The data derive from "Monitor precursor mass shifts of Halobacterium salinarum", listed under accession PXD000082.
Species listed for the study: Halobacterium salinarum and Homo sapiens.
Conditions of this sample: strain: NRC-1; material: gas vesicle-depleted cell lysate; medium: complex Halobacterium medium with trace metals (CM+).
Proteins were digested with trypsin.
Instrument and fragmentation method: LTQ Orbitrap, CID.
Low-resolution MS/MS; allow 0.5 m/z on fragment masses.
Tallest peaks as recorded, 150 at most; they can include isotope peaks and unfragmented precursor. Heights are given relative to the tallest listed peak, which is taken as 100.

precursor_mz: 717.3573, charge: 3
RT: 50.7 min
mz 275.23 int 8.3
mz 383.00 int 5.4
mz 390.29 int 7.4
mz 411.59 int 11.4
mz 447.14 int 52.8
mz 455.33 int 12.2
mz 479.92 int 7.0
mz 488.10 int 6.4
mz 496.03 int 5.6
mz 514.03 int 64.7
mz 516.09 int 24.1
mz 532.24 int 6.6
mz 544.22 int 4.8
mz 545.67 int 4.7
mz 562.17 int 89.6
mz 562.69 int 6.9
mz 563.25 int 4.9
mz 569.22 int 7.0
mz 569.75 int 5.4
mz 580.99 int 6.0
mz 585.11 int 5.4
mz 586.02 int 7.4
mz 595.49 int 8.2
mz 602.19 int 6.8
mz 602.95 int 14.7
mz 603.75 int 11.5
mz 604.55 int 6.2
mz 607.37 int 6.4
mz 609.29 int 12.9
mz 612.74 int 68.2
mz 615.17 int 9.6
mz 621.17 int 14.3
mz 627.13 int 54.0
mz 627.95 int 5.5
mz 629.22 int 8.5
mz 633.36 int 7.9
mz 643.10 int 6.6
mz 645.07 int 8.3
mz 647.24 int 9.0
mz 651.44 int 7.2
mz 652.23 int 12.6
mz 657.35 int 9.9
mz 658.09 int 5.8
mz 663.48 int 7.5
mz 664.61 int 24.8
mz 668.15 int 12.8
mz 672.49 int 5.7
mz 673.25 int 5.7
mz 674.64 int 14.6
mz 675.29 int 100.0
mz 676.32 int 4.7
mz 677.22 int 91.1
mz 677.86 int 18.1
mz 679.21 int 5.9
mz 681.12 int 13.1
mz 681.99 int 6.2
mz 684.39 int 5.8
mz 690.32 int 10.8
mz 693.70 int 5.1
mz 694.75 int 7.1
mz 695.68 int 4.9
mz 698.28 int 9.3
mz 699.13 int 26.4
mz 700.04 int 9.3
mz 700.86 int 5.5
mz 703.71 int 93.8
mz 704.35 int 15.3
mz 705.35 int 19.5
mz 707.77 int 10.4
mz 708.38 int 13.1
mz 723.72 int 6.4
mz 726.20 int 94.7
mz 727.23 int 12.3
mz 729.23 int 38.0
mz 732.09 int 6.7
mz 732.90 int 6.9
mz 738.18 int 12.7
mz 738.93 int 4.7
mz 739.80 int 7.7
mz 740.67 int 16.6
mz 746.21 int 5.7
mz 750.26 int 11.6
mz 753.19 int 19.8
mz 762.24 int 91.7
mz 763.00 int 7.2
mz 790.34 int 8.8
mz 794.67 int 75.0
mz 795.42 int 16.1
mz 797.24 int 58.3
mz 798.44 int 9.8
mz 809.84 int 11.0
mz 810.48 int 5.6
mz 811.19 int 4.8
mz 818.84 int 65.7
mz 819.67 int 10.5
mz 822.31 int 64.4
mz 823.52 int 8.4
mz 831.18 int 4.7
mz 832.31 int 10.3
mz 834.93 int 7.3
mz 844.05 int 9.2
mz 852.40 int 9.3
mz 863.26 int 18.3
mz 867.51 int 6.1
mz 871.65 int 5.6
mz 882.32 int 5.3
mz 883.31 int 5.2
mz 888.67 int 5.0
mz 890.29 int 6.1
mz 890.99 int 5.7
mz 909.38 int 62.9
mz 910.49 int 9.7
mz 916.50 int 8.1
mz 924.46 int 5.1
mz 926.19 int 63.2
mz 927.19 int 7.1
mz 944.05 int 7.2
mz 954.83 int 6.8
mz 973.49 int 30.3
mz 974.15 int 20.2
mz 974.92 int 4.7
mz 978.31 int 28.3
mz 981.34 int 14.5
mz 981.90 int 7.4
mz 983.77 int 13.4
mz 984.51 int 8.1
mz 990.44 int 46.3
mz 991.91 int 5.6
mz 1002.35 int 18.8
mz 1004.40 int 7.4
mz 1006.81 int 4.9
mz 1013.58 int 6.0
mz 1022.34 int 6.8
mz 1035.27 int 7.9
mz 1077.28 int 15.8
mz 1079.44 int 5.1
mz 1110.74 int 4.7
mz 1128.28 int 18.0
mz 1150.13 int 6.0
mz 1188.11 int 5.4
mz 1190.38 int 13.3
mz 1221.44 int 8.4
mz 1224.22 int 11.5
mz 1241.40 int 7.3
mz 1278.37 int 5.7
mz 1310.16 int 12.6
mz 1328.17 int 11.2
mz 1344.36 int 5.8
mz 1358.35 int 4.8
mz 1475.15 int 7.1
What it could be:
* GLEDVLVAESDLSFIDGDAGK	confident
Modifications: none
Molecular formula: C93H148N22O36
Monoisotopic mass: 2149.0427 Da
Precursor error: +3.4 ppm
Explained intensity: 56%
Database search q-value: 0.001
Protein match: Citrate synthase (citZ, Q9HNH4)
Species: Halobacterium salinarum
Neutral mass: 2149.050 Da
Fragment matches:
275.23	y3
411.59	y8 2+
447.14	y5
455.33	y9 2+
514.03	b5
562.17	y6
569.22	y11 2+
609.29	b6-H2O
612.74	y12 2+
621.17	b12 2+
627.13	b6
627.95	b6 iso1
664.61	b13 2+
675.29	y7
676.32	y7 iso1
677.22	y13 2+
698.28	a7
726.20	b7
727.23	b7 iso1
729.23	b14-H2O 2+
738.18	b14 2+
762.24	y15 2+
794.67	b15 2+
797.24	b8
798.44	b8 iso1
818.84	y16 2+
822.31	y8
852.40	b16 2+
909.38	y9
910.49	y9 iso1
926.19	y18 2+ or b9
974.15	b19 2+
990.44	y19 2+
1002.35	b20 2+
1022.34	y10
1128.28	b11
1241.40	b12